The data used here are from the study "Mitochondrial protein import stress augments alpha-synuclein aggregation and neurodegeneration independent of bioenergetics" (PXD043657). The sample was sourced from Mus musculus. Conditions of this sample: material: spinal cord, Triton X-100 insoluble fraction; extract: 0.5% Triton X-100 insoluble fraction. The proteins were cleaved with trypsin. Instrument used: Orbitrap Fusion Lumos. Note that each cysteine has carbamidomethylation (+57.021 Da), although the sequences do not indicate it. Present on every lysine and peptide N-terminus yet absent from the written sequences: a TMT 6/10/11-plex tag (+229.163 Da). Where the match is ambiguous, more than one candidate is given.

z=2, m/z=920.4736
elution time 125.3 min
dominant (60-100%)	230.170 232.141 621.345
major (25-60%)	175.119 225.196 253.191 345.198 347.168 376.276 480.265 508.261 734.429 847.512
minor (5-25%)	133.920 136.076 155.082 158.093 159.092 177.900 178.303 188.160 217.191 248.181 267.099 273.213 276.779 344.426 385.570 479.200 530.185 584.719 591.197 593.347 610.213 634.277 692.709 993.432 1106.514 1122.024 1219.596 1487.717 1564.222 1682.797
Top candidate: DYLLLVMEATDDGR
Confidence: confident, 99%
Formula: C77[13C]4H131N18[15N]O27S | Monoisotopic mass: 1838.9287 Da | Precursor error: +2.1 ppm | Intensity explained: 63% | Bond coverage: 9 of 13 | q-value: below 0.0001 | Residues the ladder does not order: V6-E8, A9-D11
Identified fragments: 136.076 -> Imm-Y | 158.093 -> y1-NH3 | 175.119 -> y1 | 230.170 -> cleaved tag | 232.141 -> y2 | 345.198 -> b1 | 347.168 -> y3 | 480.265 -> a2 | 508.261 -> b2 | 593.347 -> a3 | 621.345 -> b3 | 634.277 -> y6 | 734.429 -> b4 | 847.512 -> b5 | 993.432 -> y9 | 1106.514 -> y10 | 1219.596 -> y11